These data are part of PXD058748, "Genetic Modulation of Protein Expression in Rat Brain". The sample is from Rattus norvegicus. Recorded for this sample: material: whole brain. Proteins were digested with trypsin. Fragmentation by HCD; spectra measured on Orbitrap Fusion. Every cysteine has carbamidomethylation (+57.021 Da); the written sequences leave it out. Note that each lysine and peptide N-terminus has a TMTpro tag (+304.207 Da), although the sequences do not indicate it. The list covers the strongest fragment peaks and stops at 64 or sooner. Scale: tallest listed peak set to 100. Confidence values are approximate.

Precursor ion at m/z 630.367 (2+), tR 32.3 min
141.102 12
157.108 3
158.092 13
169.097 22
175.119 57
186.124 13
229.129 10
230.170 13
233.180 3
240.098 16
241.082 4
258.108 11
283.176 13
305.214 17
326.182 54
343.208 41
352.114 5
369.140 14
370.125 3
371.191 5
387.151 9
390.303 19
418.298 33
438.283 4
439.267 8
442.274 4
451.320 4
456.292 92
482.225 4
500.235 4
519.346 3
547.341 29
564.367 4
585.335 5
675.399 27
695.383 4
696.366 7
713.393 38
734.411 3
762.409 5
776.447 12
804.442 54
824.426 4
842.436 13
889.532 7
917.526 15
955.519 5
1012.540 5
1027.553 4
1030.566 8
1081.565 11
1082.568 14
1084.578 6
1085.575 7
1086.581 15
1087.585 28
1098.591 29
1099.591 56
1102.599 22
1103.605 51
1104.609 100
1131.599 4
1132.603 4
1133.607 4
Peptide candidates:
#1 IEQELPAR (confidence 99%)
PTMs: only the fixed ones; Chemical formula: C49[13C]7H95N13[15N]2O17; Intensity explained: 59%; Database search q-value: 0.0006; Measured neutral mass: 1258.719 Da; Order taken from the database: P6-A7
Peaks accounted for: 141.102 internal PA-CO, 157.108 y1-H2O+, 158.092 y1-NH3+, 169.097 internal PA, 175.119 y1+, 229.129 y2-NH3+, 240.098 internal EQ-H2O, 258.108 internal EQ, 305.214 tag ion, 326.182 y3-NH3+, 343.208 y3+, 369.140 internal EQE-H2O, 371.191 internal QEL, 387.151 internal EQE, 390.303 a1+, 418.298 b1+, 438.283 y4-H2O+, 439.267 y4-NH3+, 456.292 y4+, 500.235 internal EQEL, 519.346 a2+, 547.341 b2+, 585.335 y5+, 675.399 b3+, 695.383 y6-H2O+, 696.366 y6-NH3+, 713.393 y6+, 776.447 a4+, 804.442 b4+, 824.426 y7-H2O+, 842.436 y7+, 889.532 a5+, 917.526 b5+